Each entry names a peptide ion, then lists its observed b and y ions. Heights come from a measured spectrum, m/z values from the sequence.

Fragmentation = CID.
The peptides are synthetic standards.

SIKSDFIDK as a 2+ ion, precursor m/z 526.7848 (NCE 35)
* 147.113;1% y1
* 201.123;5% b2
* 262.140;15% y2
* 266.142;1% b5^2+
* 319.163;1% y5^2+
* 329.218;2% b3
* 375.224;3% y3
* 396.219;2% b7^2+
* 416.250;3% b4
* 426.727;100% y7^2+
* 453.732;1% b8^2+
* 483.269;10% y8^2+
* 522.292;8% y4
* 531.277;1% b5
* 637.319;9% y5
* 678.346;4% b6
* 724.351;81% y6
* 791.430;10% b7
* 852.446;69% y7
* 906.457;19% b8
* 965.530;1% y8

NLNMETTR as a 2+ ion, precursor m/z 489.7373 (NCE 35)
* 175.119;3% y1
* 228.134;37% b2
* 276.167;4% y2
* 342.177;8% b3
* 376.174;5% y6^2+
* 377.214;11% y3
* 432.716;11% y7^2+
* 473.218;12% b4
* 506.257;19% y4
* 602.260;4% b5
* 637.297;28% y5
* 703.308;3% b6
* 751.340;100% y6
* 804.356;1% b7
* 864.424;1% y7

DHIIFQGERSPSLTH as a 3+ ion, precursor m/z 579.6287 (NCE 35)
* 185.608;1% y3^2+
* 240.134;1% b4^2+
* 253.093;50% b2
* 257.124;6% y2
* 277.650;1% y5^2+
* 321.166;1% y6^2+
* 366.177;40% b3
* 370.208;1% y3
* 377.698;1% b6^2+
* 399.217;4% y7^2+
* 406.208;1% b7^2+
* 457.241;1% y4
* 463.738;1% y8^2+
* 470.730;1% b8^2+
* 479.261;11% b4
* 492.249;6% y9^2+
* 548.780;3% b9^2+
* 554.293;4% y5
* 556.278;9% y10^2+
* 592.296;2% b10^2+
* 626.330;4% b5
* 629.812;51% y11^2+
* 641.325;3% y6
* 684.339;7% b12^2+
* 686.354;95% y12^2+
* 740.881;12% b13^2+
* 742.896;100% y13^2+
* 754.388;3% b6
* 791.405;37% b14^2+
* 797.426;1% y7
* 811.410;1% b7
* 811.426;1% y14^2+
* 926.469;1% y8
* 940.452;1% b8
* 983.490;3% y9
* 1096.553;1% b9
* 1111.549;1% y10
* 1183.585;1% b10
* 1258.617;1% y11
* 1280.638;1% b11
* 1367.670;1% b12
* 1480.754;1% b13

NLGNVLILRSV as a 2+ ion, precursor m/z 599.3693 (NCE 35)
* 205.118;11% y2
* 228.134;17% b2
* 285.156;5% b3
* 294.197;1% y5^2+
* 361.219;58% y3
* 399.199;12% b4
* 400.274;1% y7^2+
* 457.295;1% y8^2+
* 474.303;81% y4
* 497.314;45% b9^2+
* 498.267;72% b5
* 540.830;44% b10^2+
* 542.348;7% y10^2+
* 587.388;45% y5
* 611.351;15% b6
* 700.472;100% y6
* 724.435;19% b7
* 799.540;22% y7
* 837.519;15% b8
* 913.583;11% y8
* 970.604;58% y9
* 993.620;37% b9
* 1080.652;1% b10
* 1083.688;1% y10

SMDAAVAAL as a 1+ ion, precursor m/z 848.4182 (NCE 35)
* 274.176;1% y3
* 334.107;1% b3
* 373.245;2% y4
* 405.144;2% b4
* 444.282;2% y5
* 476.181;7% b5
* 515.319;2% y6
* 575.249;26% b6
* 630.346;2% y7
* 646.286;41% b7
* 717.324;100% b8
* 761.386;1% y8

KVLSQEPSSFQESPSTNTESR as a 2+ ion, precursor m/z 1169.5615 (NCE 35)
* 341.255;1% b3
* 391.194;1% y3
* 428.287;1% b4
* 492.241;3% y4
* 552.290;1% b10^2+
* 554.249;1% y10^2+
* 556.345;3% b5
* 606.284;5% y5
* 616.320;1% b11^2+
* 618.279;1% y11^2+
* 680.841;1% b12^2+
* 685.388;21% b6
* 691.813;1% y12^2+
* 707.332;4% y6
* 724.357;1% b13^2+
* 735.329;1% y13^2+
* 782.441;1% b7
* 794.364;4% y7
* 816.399;1% b15^2+
* 827.371;7% y15^2+
* 866.923;1% b16^2+
* 869.473;4% b8
* 891.417;60% y8
* 955.922;1% y17^2+
* 956.505;5% b9
* 974.468;1% b18^2+
* 978.449;50% y9
* 999.438;2% y18^2+
* 1038.990;1% b19^2+
* 1055.980;5% y19^2+
* 1082.506;1% b20^2+
* 1103.573;10% b10
* 1105.514;4% y20^2+
* 1107.491;18% y10
* 1231.632;7% b11
* 1235.550;16% y11
* 1360.674;20% b12
* 1382.618;14% y12
* 1447.706;21% b13
* 1469.650;11% y13
* 1544.759;1% b14
* 1556.682;6% y14
* 1631.791;2% b15
* 1653.735;100% y15
* 1732.839;2% b16
* 1782.778;13% y16
* 1846.882;1% b17
* 1910.836;3% y17
* 1947.929;1% b18
* 1997.868;7% y18

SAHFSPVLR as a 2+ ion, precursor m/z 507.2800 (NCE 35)
* 159.076;1% b2
* 175.119;2% y1
* 222.106;1% b4^2+
* 265.622;1% b5^2+
* 286.182;1% y5^2+
* 288.203;1% y2
* 296.135;12% b3
* 314.148;1% b6^2+
* 387.271;1% y3
* 420.224;1% b8^2+
* 428.245;100% y7^2+
* 443.204;9% b4
* 463.764;3% y8^2+
* 484.324;10% y4
* 530.236;3% b5
* 571.356;25% y5
* 627.289;1% b6
* 718.425;31% y6
* 726.357;1% b7
* 839.441;3% b8
* 855.484;1% y7
* 926.521;1% y8

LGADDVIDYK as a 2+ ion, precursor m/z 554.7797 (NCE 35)
* 171.113;11% b2
* 242.150;9% b3
* 310.176;88% y2
* 319.181;1% y5^2+
* 357.177;23% b4
* 376.695;1% y6^2+
* 425.203;45% y3
* 434.208;1% y7^2+
* 469.727;5% y8^2+
* 472.204;19% b5
* 498.238;4% y9^2+
* 538.287;47% y4
* 571.272;15% b6
* 637.356;32% y5
* 684.356;19% b7
* 752.383;44% y6
* 799.383;100% b8
* 867.409;52% y7
* 938.447;71% y8
* 962.447;8% b9
* 995.468;70% y9

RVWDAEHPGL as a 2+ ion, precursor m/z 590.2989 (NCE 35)
* 189.123;1% y2
* 256.177;1% b2
* 286.176;49% y3
* 312.161;1% y6^2+
* 379.185;1% b6^2+
* 423.235;4% y4
* 442.256;1% b3
* 447.714;17% b7^2+
* 462.714;1% y8^2+
* 496.241;4% b8^2+
* 512.248;1% y9^2+
* 524.752;18% b9^2+
* 552.278;1% y5
* 557.283;32% b4
* 623.315;19% y6
* 628.320;2% b5
* 738.342;1% y7
* 757.363;16% b6
* 894.422;100% b7
* 924.421;1% y8
* 991.474;1% b8
* 1023.489;1% y9
* 1048.496;1% b9

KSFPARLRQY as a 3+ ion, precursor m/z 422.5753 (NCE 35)
* 182.081;1% y1
* 182.105;1% b3^2+
* 216.134;1% b2
* 230.631;1% b4^2+
* 266.150;1% b5^2+
* 290.166;1% y4^2+
* 310.140;1% y2
* 344.200;1% b6^2+
* 368.217;2% y5^2+
* 403.735;1% y6^2+
* 452.262;5% y7^2+
* 460.255;1% b4
* 466.241;1% y3
* 478.793;1% b8^2+
* 525.796;14% y8^2+
* 531.293;1% b5
* 542.822;1% b9^2+
* 569.312;100% y9^2+
* 579.325;1% y4
* 735.426;1% y5
* 806.463;1% y6
* 903.516;1% y7

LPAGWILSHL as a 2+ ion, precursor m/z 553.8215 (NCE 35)
* 211.144;4% b2
* 269.161;3% y2
* 282.181;3% b3
* 339.203;2% b4
* 356.193;6% y3
* 384.724;2% y6^2+
* 413.235;1% y7^2+
* 448.753;1% y8^2+
* 469.277;10% y4
* 488.274;27% b9^2+
* 497.279;100% y9^2+
* 525.282;23% b5
* 582.361;14% y5
* 638.366;6% b6
* 751.450;3% b7
* 768.440;6% y6
* 825.462;11% y7
* 838.482;2% b8
* 896.499;18% y8
* 975.541;2% b9
* 993.552;4% y9